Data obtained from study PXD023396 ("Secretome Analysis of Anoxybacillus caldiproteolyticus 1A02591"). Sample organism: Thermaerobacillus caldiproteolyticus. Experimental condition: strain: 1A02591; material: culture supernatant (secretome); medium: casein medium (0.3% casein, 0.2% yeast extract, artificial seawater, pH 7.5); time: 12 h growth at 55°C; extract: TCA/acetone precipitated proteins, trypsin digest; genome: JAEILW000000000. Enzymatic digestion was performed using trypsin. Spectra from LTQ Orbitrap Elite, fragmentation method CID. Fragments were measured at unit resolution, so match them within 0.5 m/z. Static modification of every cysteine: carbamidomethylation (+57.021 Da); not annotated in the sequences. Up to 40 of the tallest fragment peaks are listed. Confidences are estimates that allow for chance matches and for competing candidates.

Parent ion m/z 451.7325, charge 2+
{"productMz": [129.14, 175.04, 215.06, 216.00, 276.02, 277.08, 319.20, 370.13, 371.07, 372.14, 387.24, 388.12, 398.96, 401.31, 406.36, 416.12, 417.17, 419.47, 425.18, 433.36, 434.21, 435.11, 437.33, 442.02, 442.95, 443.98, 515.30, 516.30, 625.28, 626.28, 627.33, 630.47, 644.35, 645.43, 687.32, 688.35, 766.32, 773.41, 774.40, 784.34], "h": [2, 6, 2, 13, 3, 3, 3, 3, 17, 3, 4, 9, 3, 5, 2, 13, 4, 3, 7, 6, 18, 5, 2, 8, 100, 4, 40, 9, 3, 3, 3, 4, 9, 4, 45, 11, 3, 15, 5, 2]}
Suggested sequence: TNGDPVTAK [99%]
Mods: none; Molecular formula: C37H63N11O15; Explained intensity: 65%; Backbone bonds with an ion: 4 of 8; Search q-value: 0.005; Source protein: Oligopeptide transport system substrate-binding protein (HNR31_001697, A0A7W0BXU7); Protein positions: 116-124; Species: Thermaerobacillus caldiproteolyticus; Termini: one end was not made by the enzyme; Residues the ladder does not order: T1-N2, P5-V6, T7-K9
Explained peaks: 129.14 is y1-H2O, 216.00 is b2, 319.20 is y3, 370.13 is b4-H2O, 371.07 is b4-NH3, 372.14 is b4-NH3 isotope, 388.12 is b4, 442.95 is p-H2O++, 515.30 is y5, 516.30 is y5 isotope, 630.47 is y6, 687.32 is y7, 688.35 is y7 isotope, 784.34 is y8-NH3